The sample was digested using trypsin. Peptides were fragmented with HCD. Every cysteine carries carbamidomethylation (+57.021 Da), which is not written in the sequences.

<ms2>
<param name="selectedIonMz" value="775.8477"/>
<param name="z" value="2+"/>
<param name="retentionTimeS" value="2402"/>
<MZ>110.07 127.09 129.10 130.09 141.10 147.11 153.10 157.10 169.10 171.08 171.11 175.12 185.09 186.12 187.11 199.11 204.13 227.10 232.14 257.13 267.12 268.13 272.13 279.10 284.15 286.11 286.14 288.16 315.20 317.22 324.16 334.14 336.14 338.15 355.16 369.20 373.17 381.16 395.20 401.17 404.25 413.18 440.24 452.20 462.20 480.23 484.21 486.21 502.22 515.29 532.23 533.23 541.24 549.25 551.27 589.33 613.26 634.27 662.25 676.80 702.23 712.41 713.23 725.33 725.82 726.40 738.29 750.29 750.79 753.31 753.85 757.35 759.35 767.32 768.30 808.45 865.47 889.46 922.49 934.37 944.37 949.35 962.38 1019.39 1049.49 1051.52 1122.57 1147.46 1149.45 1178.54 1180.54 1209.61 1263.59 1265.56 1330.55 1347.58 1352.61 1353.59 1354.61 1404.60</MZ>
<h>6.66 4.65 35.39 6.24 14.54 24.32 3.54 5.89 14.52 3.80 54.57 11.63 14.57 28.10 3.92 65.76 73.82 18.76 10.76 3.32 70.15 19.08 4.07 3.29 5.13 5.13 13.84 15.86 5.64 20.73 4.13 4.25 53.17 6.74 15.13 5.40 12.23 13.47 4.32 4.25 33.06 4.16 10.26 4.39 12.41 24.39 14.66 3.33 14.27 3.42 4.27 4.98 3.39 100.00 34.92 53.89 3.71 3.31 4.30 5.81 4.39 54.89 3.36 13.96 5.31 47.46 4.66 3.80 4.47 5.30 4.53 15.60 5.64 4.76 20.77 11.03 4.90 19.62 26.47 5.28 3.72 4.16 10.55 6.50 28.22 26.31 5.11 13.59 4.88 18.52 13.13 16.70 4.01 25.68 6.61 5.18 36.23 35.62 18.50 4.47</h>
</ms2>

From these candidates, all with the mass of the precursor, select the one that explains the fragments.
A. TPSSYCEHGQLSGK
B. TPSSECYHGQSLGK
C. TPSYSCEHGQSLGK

It's B: TPSSECYHGQSLGK.

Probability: 0.99
Ion assignments:
* 110.07 = immonium H
* 129.10 = y1-H2O
* 130.09 = y1-NH3
* 147.11 = y1
* 157.10 = int(PS-CO)
* 171.11 = a2
* 185.09 = int(PS)
* 186.12 = y2-H2O
* 187.11 = y2-NH3
* 199.11 = b2
* 204.13 = y2
* 268.13 = b3-H2O
* 272.13 = int(PSS)
* 286.14 = b3
* 317.22 = y3
* 355.16 = b4-H2O
* 373.17 = b4
* 401.17 = int(PSSE)
* 404.25 = y4
* 484.21 = b5-H2O
* 486.21 = int(YHGQ)
* 502.22 = b5
* 515.29 = y5-NH3
* 589.33 = y6
* 662.25 = b6
* 676.80 = y12^2
* 725.33 = y13^2
* 726.40 = y7
* 767.32 = parent-NH3^2
* 889.46 = y8
* 934.37 = a8
* 944.37 = b8-H2O
* 962.38 = b8
* 1019.39 = b9
* 1049.49 = y9
* 1147.46 = b10
* 1178.54 = y10
* 1265.56 = y11
* 1330.55 = b12-NH3
* 1347.58 = b12
* 1352.61 = y12
* 1404.60 = b13